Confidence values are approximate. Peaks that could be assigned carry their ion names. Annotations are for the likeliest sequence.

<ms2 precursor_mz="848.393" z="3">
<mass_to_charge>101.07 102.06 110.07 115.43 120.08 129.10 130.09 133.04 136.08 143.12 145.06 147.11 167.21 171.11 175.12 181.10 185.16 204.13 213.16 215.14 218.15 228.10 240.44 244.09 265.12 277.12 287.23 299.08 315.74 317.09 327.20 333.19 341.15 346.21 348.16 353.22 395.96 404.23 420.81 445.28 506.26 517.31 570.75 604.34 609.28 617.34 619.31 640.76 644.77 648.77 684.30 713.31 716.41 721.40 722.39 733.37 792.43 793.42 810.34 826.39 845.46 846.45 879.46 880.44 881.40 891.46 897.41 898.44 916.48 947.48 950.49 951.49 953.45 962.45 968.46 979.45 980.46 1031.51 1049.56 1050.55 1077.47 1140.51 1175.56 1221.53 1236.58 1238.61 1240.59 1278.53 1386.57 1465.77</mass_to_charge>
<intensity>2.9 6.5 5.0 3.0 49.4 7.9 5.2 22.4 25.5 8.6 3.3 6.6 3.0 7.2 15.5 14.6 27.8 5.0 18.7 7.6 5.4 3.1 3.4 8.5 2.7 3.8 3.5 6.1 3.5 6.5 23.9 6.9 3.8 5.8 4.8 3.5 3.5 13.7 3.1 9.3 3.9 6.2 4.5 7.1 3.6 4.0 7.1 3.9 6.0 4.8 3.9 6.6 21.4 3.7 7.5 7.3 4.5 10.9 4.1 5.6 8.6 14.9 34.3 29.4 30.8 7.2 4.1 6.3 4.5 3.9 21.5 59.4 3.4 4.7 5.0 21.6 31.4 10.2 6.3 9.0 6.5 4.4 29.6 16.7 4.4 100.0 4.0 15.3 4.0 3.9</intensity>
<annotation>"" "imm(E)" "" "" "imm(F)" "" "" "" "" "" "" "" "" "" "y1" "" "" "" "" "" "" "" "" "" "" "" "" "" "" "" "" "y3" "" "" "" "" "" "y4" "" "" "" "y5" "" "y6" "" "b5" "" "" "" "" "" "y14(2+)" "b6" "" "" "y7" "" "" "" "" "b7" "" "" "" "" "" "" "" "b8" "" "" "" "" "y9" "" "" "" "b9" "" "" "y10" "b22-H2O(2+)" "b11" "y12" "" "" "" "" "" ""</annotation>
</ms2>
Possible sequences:
1) RALEFVEADSGFGSDNDESLASAR - confident
Chemical formula: C106H163N31O42
Calculated monoisotopic mass: 2542.1572 Da
Bond coverage: 16 of 23
Protein match: peptidylprolyl isomerase (Tb10.61.0180, Q387Q5)
Species: Trypanosoma brucei
Observed mass: 2542.157 Da

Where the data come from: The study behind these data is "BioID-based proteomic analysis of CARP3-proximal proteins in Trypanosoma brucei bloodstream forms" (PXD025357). The biological material was derived from Trypanosoma brucei. Sample conditions: material: cells; time: bloodstream form. Digestion of the proteins employed trypsin. The mass spectrometer used for acquisition was Q Exactive. Processing: isotope clusters collapsed and converted to charge 1; other peaks left as measured.